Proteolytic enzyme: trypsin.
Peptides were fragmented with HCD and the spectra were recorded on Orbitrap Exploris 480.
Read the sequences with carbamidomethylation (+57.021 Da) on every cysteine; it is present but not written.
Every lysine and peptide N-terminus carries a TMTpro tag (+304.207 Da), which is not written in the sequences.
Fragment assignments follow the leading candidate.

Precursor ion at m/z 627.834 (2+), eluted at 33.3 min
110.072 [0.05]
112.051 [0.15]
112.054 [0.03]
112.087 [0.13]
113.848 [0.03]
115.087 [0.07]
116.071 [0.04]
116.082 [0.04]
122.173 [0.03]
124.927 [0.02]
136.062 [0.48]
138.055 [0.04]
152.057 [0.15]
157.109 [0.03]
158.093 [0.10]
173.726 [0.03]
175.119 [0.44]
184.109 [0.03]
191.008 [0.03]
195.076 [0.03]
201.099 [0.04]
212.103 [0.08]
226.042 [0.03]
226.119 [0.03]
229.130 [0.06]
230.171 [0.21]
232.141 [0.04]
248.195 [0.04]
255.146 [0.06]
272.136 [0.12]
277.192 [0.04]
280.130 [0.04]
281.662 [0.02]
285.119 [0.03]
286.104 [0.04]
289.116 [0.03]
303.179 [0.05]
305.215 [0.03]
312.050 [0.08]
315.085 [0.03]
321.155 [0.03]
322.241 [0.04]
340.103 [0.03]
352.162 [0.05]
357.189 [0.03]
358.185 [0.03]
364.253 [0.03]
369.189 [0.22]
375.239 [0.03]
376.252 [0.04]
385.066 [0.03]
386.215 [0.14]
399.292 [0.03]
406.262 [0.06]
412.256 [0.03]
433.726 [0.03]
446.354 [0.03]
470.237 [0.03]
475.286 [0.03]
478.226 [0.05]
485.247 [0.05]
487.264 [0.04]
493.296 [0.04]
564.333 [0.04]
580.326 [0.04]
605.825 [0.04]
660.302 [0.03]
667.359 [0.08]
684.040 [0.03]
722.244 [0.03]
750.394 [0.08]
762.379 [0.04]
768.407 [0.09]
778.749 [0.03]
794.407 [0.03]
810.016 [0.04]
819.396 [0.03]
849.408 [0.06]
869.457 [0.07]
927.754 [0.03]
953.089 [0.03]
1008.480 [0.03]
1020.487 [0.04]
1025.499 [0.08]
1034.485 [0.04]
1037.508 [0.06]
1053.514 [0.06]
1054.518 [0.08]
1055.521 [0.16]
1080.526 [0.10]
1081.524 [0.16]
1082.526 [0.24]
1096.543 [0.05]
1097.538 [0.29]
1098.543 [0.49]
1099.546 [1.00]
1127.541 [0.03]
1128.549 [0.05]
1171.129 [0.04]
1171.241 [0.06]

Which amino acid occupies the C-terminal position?
It is arginine (R).

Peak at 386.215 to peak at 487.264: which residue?
Spacing 101.049 -> threonine (T), residue mass 101.048.

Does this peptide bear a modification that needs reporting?
None.

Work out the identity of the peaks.
175.12: y1 +R | 386.22: y3 +PN | 487.26: y4 +T | 762.38: y7 +SST | 849.41: y8 +S | 406.26: b1 +T | 493.30: b2 +S | 580.33: b3 +S | 667.36: b4 +S | 768.41: b5 +T | 869.46: b6 +T | 157.11: y1-H2O | 158.09: y1-NH3 | 272.14: y2-NH3 | 369.19: y3-NH3 | 470.24: y4-NH3 | 475.29: b2-H2O | 750.39: b5-H2O | 112.09: imm(R-NH3) | 305.22: tag ion

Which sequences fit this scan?
TSSSTTPNR - 0.99